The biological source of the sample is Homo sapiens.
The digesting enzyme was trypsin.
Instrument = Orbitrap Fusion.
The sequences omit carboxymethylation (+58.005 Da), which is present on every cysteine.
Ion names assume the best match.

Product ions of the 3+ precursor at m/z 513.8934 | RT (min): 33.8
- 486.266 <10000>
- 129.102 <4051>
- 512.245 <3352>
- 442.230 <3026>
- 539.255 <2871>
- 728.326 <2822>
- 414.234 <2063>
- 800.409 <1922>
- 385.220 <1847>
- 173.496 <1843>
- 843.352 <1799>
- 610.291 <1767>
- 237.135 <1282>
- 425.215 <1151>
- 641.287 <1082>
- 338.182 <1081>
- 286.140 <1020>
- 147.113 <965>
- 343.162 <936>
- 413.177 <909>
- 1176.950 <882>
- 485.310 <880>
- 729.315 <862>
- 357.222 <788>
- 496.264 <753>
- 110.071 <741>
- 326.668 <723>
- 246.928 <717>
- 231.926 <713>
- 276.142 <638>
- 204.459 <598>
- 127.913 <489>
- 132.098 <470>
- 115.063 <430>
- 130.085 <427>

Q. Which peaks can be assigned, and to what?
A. y4 512.245; y5 +E 641.287; y6 +S 728.326; y7 +D 843.352; b2 +HV 237.135; b3 +T 338.182; b4 +S 425.215; b5 +N 539.255; b6 +A 610.291; y7-H2O^2+ 413.177; Imm-H 110.071

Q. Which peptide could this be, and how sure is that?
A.
#1 HVTSNASDSESSYR	0.99

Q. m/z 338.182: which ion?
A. m/z 338.182, ion b3, the first 3 residues (HVT), charge 1+.

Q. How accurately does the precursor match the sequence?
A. That is an error of -0.9 ppm, since the calculated m/z is 513.8939.